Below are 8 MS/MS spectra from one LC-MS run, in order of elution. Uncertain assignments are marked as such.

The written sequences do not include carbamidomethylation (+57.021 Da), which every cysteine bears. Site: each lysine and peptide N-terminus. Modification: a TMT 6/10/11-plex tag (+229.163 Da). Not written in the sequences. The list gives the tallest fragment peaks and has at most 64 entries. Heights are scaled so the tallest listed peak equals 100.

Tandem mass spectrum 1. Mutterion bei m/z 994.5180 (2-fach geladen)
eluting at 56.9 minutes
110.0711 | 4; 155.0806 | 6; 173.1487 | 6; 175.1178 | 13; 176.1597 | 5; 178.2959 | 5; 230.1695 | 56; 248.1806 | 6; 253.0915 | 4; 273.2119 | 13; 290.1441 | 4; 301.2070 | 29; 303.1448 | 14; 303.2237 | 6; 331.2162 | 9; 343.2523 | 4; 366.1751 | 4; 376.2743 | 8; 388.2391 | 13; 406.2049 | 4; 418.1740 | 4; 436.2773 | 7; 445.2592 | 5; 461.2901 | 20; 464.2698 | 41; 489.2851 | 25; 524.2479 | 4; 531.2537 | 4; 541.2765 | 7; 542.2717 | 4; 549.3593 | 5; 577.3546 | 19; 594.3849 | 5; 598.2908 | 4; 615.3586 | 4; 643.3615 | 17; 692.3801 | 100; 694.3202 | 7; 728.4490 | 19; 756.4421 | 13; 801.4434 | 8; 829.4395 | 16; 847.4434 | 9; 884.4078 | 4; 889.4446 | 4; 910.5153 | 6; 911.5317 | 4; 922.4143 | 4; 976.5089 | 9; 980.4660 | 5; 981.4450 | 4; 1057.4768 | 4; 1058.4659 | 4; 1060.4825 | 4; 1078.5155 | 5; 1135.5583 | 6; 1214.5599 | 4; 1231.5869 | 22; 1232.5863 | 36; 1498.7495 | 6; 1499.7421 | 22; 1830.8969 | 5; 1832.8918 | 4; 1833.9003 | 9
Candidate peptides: {"TGTPGLPGPPGPMGPPGDR at M+1": "99%"}
Mods: only the fixed ones
Ions assigned: 175.1178 (y(1)+) | 290.1441 (y(2)+) | 541.2765 (y(5)+) | 598.2908 (y(6)+) | 980.4660 (y(10)+) | 1231.5869 (y(13)+) | 1498.7495 (y(16)+) | 331.2162 (b(1)+) | 388.2391 (b(2)+) | 489.2851 (b(3)+) | 643.3615 (b(5)+) | 756.4421 (b(6)+) | 910.5153 (b(8)+) | 524.2479 (y(5)-NH3+) | 1060.4825 (y(11)-NH3+) | 1214.5599 (y(13)-NH3+) | 303.2237 (a(1)+) | 461.2901 (a(3)+) | 728.4490 (a(6)+) | 406.2049 (PGPPG internal) | 230.1695 (cleaved tag) | 1232.5863 (y(13)+ M+1) | 1499.7421 (y(16)+ M+1)

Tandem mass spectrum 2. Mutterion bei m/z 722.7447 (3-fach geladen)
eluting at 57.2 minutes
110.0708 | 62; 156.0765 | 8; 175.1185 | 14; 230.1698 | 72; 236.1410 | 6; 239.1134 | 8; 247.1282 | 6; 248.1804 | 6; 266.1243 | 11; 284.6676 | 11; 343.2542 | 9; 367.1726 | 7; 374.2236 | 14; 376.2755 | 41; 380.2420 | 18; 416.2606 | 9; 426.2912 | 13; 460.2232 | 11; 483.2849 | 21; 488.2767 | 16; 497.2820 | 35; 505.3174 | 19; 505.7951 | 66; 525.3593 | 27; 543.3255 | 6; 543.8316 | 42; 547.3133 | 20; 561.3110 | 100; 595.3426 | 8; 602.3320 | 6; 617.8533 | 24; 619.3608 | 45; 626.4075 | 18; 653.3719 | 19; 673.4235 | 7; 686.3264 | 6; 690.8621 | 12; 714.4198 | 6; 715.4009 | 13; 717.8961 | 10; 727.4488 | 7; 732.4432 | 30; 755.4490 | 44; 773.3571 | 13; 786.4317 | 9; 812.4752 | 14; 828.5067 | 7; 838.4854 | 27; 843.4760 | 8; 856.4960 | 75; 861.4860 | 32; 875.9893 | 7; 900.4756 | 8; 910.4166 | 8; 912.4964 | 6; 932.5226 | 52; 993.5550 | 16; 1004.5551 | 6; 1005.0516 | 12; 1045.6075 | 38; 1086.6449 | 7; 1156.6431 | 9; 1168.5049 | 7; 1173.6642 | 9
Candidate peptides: {"PVVTETHQLAELNEK": "99%"}
Mods: only the fixed ones
Ions assigned: 376.2755 (y(1)+) | 505.3174 (y(2)+) | 619.3608 (y(3)+) | 732.4432 (y(4)+) | 861.4860 (y(5)+) | 932.5226 (y(6)+) | 1045.6075 (y(7)+) | 1173.6642 (y(8)+) | 426.2912 (b(2)+) | 525.3593 (b(3)+) | 626.4075 (b(4)+) | 755.4490 (b(5)+) | 856.4960 (b(6)+) | 993.5550 (b(7)+) | 497.2820 (b(7)++) | 561.3110 (b(8)++) | 617.8533 (b(9)++) | 653.3719 (b(10)++) | 717.8961 (b(11)++) | 602.3320 (y(3)-NH3+) | 843.4760 (y(5)-H2O+) | 1156.6431 (y(8)-NH3+) | 838.4854 (b(6)-H2O+) | 488.2767 (b(7)-H2O++) | 828.5067 (a(6)+) | 239.1134 (TH internal) | 266.1243 (HQ internal) | 367.1726 (THQ internal) | 110.0708 (Imm-H) | 230.1698 (cleaved tag)

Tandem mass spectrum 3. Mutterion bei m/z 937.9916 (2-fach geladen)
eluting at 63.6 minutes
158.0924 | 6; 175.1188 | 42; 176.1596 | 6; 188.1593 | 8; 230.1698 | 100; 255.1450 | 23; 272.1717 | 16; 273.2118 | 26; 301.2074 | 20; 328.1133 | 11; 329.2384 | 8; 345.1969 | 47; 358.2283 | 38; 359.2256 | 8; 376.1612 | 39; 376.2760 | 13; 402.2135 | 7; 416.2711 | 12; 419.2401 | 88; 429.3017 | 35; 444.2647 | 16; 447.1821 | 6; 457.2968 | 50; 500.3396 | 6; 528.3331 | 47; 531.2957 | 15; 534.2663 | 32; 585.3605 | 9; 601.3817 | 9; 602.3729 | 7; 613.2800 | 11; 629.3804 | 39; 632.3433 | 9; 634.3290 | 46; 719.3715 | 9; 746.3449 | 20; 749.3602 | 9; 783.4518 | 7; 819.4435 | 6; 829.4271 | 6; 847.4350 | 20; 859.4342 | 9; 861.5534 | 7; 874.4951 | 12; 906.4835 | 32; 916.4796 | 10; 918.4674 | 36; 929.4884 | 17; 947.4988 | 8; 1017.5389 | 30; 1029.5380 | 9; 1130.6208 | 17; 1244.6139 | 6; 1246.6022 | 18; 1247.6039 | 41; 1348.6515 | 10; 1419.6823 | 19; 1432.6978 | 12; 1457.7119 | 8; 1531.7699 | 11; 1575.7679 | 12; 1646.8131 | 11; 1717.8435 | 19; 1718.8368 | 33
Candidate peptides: {"AGVATPGLTEDQLW(diox)R": "90%"}
Mods: dioxidation on W14
Ions assigned: 175.1188 (y(1)+) | 634.3290 (y(4)+) | 749.3602 (y(5)+) | 1246.6022 (y(10)+) | 301.2074 (b(1)+) | 358.2283 (b(2)+) | 457.2968 (b(3)+) | 528.3331 (b(4)+) | 629.3804 (b(5)+) | 783.4518 (b(7)+) | 158.0924 (y(1)-NH3+) | 376.1612 (y(2)-NH3+) | 273.2118 (a(1)+) | 429.3017 (a(3)+) | 500.3396 (a(4)+) | 601.3817 (a(5)+) | 613.2800 (PGLTED internal) | 230.1698 (cleaved tag)

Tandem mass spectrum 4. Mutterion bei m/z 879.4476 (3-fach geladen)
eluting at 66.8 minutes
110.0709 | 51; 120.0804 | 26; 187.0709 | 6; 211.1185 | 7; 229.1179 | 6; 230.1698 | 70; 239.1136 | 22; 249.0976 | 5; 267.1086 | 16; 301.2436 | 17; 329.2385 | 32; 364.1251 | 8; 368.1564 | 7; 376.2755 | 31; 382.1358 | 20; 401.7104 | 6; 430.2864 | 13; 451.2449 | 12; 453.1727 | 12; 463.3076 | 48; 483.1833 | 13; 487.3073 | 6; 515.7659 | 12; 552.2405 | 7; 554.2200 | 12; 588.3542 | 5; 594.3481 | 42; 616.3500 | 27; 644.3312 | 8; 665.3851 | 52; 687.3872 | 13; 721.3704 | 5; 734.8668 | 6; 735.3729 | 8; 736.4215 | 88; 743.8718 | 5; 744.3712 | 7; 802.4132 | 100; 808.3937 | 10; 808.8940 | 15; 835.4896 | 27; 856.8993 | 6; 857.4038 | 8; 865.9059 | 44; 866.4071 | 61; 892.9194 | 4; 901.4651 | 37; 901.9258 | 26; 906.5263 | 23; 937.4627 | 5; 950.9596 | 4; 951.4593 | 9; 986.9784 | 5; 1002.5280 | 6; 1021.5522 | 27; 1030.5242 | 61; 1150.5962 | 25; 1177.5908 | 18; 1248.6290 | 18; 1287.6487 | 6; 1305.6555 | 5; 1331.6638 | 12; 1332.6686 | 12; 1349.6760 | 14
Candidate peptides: unassigned

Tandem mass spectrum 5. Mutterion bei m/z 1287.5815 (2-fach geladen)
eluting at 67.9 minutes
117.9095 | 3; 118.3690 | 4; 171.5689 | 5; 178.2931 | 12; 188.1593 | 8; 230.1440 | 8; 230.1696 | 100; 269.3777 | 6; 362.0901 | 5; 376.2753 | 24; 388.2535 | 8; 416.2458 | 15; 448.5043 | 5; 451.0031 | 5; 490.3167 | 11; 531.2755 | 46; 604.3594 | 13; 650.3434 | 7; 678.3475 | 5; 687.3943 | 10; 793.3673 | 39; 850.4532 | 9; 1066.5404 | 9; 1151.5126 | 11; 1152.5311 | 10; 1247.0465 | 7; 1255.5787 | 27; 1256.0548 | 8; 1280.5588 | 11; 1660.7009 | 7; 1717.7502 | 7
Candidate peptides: {"WDFDTQEEYSEYM(ox)NNK at M+1": "99%"}
Mods: oxidation on M13
Ions assigned: 376.2753 (y(1)+) | 490.3167 (y(2)+) | 604.3594 (y(3)+) | 416.2458 (b(1)+) | 531.2755 (b(2)+) | 678.3475 (b(3)+) | 793.3673 (b(4)+) | 1151.5126 (b(7)+) | 1280.5588 (b(8)+) | 687.3943 (y(4)-CH4SO+) | 850.4532 (y(5)-CH4SO+) | 388.2535 (a(1)+) | 650.3434 (a(3)+) | 230.1696 (cleaved tag)

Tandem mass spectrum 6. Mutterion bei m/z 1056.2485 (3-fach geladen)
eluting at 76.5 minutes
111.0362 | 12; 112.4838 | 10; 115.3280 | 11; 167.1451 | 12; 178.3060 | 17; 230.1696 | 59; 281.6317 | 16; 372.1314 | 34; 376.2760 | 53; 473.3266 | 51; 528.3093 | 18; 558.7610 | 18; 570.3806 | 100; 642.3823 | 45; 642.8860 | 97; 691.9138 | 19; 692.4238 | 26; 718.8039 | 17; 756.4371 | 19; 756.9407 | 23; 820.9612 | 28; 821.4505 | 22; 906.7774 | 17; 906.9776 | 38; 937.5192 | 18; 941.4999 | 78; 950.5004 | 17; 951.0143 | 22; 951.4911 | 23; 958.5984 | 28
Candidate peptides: {"EKIEPIDVEEGDSIVLPCNPPK at M+1": "99%"}
Mods: only the fixed ones
Ions assigned: 376.2760 (y(1)+) | 473.3266 (y(2)+) | 570.3806 (y(3)+) | 941.4999 (y(6)+) | 958.5984 (b(4)+) | 642.3823 (b(7)++) | 691.9138 (b(8)++) | 756.4371 (b(9)++) | 820.9612 (b(10)++) | 906.9776 (b(12)++) | 950.5004 (b(13)++) | 372.1314 (PCN internal) | 230.1696 (cleaved tag) | 642.8860 (b(7)++ M+1) | 756.9407 (b(9)++ M+1)

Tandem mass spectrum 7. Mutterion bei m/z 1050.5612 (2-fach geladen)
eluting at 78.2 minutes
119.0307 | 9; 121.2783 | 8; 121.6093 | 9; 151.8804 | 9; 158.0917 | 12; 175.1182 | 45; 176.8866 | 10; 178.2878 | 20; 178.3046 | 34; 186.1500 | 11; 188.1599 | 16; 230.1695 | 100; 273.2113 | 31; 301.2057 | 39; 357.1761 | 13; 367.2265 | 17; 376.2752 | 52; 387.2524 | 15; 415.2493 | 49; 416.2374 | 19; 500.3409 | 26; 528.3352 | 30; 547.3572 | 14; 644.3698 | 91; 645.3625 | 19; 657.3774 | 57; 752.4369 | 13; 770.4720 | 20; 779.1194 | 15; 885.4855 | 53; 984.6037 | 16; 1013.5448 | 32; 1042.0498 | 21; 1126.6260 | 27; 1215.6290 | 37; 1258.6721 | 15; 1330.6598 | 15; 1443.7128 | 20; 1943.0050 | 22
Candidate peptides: {"ANLQ(deam)IDQINTDLNLER": "98%"}
Mods: deamidation on Q4
Ions assigned: 175.1182 (y(1)+) | 644.3698 (y(5)+) | 1215.6290 (y(10)+) | 1330.6598 (y(11)+) | 301.2057 (b(1)+) | 415.2493 (b(2)+) | 528.3352 (b(3)+) | 657.3774 (b(4)+) | 885.4855 (b(6)+) | 1013.5448 (b(7)+) | 1126.6260 (b(8)+) | 158.0917 (y(1)-NH3+) | 273.2113 (a(1)+) | 387.2524 (a(2)+) | 500.3409 (a(3)+) | 1042.0498 (precursor-NH3++) | 357.1761 (NLQ(deam) internal) | 230.1695 (cleaved tag)

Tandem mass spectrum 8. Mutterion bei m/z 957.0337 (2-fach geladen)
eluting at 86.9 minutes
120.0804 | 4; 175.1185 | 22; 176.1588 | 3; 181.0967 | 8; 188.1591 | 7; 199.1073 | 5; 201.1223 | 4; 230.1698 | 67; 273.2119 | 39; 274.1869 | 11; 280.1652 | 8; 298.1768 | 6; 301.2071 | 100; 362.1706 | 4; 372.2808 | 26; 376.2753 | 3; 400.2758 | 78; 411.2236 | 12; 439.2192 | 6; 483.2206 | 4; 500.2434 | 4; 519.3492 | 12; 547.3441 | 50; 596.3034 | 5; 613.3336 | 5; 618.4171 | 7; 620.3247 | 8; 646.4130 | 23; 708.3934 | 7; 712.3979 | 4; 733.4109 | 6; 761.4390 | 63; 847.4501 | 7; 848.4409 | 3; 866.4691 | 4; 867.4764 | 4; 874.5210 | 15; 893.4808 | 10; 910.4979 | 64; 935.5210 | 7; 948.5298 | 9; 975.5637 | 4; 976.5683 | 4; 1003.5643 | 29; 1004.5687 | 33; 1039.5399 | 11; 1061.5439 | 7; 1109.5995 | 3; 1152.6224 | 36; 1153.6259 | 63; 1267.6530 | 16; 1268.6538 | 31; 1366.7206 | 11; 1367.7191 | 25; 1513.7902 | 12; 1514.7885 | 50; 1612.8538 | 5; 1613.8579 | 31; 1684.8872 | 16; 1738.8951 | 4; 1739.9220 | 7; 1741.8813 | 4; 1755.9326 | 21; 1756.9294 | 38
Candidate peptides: {"AVFVDLEPTVID(-h2o)EVR": "80%", "AVFVDLEPTVIDE(-h2o)VR": "5%"}
Ions assigned (best match): 175.1185 (y(1)+) | 274.1869 (y(2)+) | 500.2434 (y(4)+) | 613.3336 (y(5)+) | 712.3979 (y(6)+) | 910.4979 (y(8)+) | 1039.5399 (y(9)+) | 1152.6224 (y(10)+) | 1267.6530 (y(11)+) | 1366.7206 (y(12)+) | 1513.7902 (y(13)+) | 1612.8538 (y(14)+) | 301.2071 (b(1)+) | 400.2758 (b(2)+) | 547.3441 (b(3)+) | 646.4130 (b(4)+) | 761.4390 (b(5)+) | 874.5210 (b(6)+) | 1003.5643 (b(7)+) | 483.2206 (y(4)-NH3+) | 596.3034 (y(5)-NH3+) | 273.2119 (a(1)+) | 372.2808 (a(2)+) | 519.3492 (a(3)+) | 618.4171 (a(4)+) | 975.5637 (a(7)+) | 181.0967 (PT-H2O internal) | 199.1073 (PT internal) | 201.1223 (TV internal) | 280.1652 (PTV-H2O internal) | 298.1768 (PTV internal) | 362.1706 (FVD internal) | 411.2236 (TVID(-h2o) internal) | 439.2192 (VID(-h2o)E internal) | 120.0804 (Imm-F) | 230.1698 (cleaved tag) | 976.5683 (a(7)+ M+1) | 1004.5687 (b(7)+ M+1)

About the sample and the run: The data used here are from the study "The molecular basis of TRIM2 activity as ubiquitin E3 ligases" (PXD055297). The study covers Homo sapiens and Mus musculus. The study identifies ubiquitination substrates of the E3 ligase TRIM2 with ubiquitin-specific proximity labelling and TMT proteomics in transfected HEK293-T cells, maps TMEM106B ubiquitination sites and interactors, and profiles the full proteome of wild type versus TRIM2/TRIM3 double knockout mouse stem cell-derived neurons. Sample details: method: TMT isobaric labelling, high pH reversed-phase fractionation, nanoLC-MS/MS DDA; fraction: fraction 10. The protease here was trypsin. The peptide ions were fragmented by HCD.